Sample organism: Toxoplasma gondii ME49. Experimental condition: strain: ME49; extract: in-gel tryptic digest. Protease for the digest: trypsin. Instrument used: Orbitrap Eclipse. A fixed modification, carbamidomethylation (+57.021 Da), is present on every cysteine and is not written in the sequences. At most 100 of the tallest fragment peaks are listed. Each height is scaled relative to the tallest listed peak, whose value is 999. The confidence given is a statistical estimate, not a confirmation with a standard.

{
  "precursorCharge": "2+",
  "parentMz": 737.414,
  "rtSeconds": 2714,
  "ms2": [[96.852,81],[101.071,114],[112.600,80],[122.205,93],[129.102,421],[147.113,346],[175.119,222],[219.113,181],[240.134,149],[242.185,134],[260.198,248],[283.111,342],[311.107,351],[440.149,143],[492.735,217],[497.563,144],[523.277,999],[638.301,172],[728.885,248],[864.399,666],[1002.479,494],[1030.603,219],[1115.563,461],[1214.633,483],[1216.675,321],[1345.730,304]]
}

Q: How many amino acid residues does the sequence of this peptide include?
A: The peptide has 13 residues.

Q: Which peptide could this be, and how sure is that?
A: KEGETQVTEIVLK - almost certain

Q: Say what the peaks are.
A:
  101.071 imm Q
  129.102 y1-H2O
  147.113 y1
  240.134 b2-H2O
  260.198 y2
  492.735 b9-H2O²⁺
  1002.479 b9
  1030.603 y9
  1115.563 b10
  1214.633 b11
  1216.675 y11
  1345.730 y12
Further peaks fit a co-eluting peptide: M[Oxidation]YEFINQCQNPEDPNHR, charge 3, m/z 736.65; its peaks: y1 175.119, b2 311.107, b3 440.149, y4 523.277, y5 638.301, y7 864.399